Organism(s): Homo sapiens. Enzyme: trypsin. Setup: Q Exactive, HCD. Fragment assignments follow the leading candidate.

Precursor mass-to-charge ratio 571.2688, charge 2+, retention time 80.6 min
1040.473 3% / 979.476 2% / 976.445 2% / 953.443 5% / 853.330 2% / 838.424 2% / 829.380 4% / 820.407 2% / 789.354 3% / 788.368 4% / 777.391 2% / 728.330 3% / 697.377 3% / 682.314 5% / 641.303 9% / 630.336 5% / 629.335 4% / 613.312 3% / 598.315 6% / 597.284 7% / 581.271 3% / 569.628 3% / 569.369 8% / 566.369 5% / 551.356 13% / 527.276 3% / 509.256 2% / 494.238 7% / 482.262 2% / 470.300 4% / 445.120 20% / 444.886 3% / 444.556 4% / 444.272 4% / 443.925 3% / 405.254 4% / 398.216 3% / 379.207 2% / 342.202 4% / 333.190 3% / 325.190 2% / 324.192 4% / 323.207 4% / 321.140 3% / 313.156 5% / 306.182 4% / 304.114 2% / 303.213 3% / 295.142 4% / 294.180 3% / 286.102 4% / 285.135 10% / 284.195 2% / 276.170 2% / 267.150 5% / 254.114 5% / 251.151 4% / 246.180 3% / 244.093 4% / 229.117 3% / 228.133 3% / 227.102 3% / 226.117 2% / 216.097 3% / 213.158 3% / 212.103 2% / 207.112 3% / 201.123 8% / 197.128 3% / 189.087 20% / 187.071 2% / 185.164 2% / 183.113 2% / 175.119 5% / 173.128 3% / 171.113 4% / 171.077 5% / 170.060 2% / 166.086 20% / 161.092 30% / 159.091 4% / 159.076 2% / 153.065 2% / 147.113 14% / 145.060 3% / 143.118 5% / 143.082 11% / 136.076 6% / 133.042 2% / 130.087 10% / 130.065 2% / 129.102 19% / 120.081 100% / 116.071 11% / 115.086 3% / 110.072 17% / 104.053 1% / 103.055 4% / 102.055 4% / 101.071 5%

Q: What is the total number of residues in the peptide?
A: The peptide is 9 residues long.

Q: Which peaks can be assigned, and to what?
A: 166.086 y1, 313.156 y2, 597.284 y4, 838.424 y6, 953.443 y7, 1040.473 y8, 189.087 b2, 304.114 b3, 682.314 b6, 829.380 b7, 976.445 b8, 295.142 y2-H2O, 171.077 b2-H2O, 286.102 b3-H2O, 161.092 a2, 379.207 int QIH, 398.216 int IHF, 494.238 int DQIH, 101.071 Q immonium, 110.072 H immonium, 120.081 F immonium

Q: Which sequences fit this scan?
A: TSDQIHFFF
Est. probability: 99%

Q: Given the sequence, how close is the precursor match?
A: The calculated value is m/z 571.2693, and the resulting error is -0.8 ppm.

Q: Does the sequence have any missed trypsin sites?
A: No site was missed.